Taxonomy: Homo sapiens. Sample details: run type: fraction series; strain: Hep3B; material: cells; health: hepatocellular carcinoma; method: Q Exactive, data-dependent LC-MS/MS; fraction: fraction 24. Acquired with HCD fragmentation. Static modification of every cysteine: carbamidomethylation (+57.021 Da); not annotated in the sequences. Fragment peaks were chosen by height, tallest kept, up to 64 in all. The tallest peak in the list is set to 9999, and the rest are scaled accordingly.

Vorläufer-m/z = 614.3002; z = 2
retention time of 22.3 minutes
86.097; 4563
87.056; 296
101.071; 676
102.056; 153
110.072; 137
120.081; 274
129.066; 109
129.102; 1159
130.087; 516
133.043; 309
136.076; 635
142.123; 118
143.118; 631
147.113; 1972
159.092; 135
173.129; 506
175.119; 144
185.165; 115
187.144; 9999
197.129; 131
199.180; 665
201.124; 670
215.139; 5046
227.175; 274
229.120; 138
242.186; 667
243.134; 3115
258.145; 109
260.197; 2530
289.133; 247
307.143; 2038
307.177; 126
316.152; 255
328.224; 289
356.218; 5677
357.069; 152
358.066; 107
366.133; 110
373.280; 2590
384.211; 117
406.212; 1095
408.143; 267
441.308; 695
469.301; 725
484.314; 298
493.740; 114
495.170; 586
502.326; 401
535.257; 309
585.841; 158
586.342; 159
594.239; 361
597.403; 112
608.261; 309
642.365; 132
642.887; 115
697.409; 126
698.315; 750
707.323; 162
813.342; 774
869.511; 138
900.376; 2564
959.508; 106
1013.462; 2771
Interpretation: TLLSDYEVCK (0.99)
Molecular formula: C53H86N12O19S
Backbone bonds with an ion: 8 of 9
Protein match: mRNA turnover protein 4 homolog (MRTO4, Q9UKD2)
Location: 168-177
Neutral mass: 1226.586 Da
Order not shown by the fragments: T1-L2
Fragment matches: 86.097 [imm. L/I], 102.056 [imm. E], 129.102 [y1-H2O], 130.087 [y1-NH3], 133.043 [imm. C(cam)], 136.076 [imm. Y], 147.113 [y1], 173.129 [internal LS-CO], 187.144 [a2], 197.129 [b2-H2O], 199.180 [internal LL-CO], 201.124 [internal LS], 215.139 [b2], 227.175 [internal LL], 229.120 [internal EV], 289.133 [y2-H2O], 307.143 [y2], 316.152 [internal LSD], 328.224 [b3], 406.212 [y3], 408.143 [internal DYE], 495.170 [internal SDYE], 535.257 [y4], 698.315 [y5], 813.342 [y6], 900.376 [y7], 1013.462 [y8]